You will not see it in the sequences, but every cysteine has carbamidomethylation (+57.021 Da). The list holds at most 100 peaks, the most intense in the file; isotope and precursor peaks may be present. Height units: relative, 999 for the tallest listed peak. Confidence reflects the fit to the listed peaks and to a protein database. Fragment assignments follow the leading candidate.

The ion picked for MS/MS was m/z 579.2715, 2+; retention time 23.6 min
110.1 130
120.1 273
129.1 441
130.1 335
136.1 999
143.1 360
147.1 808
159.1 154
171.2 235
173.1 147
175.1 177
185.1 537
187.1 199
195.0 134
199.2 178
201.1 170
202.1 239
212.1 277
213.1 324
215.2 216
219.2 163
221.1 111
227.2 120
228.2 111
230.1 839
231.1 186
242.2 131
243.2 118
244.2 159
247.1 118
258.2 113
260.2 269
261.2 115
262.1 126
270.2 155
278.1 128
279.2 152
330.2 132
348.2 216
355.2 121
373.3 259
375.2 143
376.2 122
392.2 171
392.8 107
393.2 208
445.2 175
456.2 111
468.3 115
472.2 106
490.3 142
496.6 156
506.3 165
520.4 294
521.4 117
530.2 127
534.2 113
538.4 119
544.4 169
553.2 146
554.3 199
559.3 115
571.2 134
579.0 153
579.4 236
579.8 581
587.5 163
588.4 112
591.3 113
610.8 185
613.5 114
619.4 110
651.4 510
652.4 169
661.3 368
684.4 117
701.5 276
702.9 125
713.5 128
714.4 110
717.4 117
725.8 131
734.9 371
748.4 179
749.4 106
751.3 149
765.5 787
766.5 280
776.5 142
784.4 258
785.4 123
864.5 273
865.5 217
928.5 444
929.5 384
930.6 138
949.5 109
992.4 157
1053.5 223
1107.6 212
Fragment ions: 129.1: y1-H2O, 136.1: imm. Y, 147.1: y1, 202.1: a2, 212.1: b2-H2O, 213.1: b2-NH3, 230.1: b2, 260.2: y2, 373.3: y3, 375.2: b3-H2O, 393.2: b3, 520.4: y4, 521.4: y4 isotope, 651.4: y5, 652.4: y5 isotope, 748.4: y6-NH3, 749.4: y6-NH3 isotope, 765.5: y6, 766.5: y6 isotope, 928.5: y7
Putative peptide: DNYNMM(+15.99)LLK
Confidence in the match: probable, 95%
Next best: -
Mods: oxidation on M6 | Bonds covered: 7 of 8 | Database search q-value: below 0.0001 | Protein match: Small ribosomal subunit protein uS3 (rps3, A9A5I9) | Position in protein: 10-18 | Taxon: Nitrosopumilus maritimus | Measured neutral mass: 1156.528 Da | Stretches of unproven order: D1-N2

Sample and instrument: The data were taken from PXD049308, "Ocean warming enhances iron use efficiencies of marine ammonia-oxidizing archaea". The sample material stems from Nitrosopumilus maritimus SCM1. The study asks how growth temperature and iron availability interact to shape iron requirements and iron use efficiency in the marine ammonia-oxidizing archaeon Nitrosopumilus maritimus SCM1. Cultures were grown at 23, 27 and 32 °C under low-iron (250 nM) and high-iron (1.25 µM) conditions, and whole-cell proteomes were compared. Cleavage enzyme: trypsin. Acquisition instrument: Orbitrap Fusion. Expect fragment mass errors of up to 0.5 m/z.